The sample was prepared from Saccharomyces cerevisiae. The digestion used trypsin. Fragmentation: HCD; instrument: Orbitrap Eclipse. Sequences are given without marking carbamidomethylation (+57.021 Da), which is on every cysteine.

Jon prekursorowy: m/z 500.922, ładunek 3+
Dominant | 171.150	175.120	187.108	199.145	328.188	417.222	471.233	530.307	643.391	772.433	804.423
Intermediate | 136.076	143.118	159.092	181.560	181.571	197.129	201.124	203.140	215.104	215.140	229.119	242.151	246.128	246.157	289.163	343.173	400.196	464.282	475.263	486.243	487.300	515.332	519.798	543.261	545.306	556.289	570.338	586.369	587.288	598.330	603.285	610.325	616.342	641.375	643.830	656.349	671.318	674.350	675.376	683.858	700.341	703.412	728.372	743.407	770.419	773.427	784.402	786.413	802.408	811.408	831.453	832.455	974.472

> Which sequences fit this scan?
DVLAQYHEAK[Acetyl]ER 99%

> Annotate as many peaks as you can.
* 187.108 = a2
* 328.188 = b3
* 175.120 = y1
* 674.350 = y5
* 811.408 = y6
* 974.472 = y7
* 643.830 = y10 2+
* 587.288 = y9 2+
* 136.076 = immonium Y
* 215.104 = b2
* 545.306 = y4
* 543.261 = y8-NH3 2+
* 143.118 = immonium K(ac)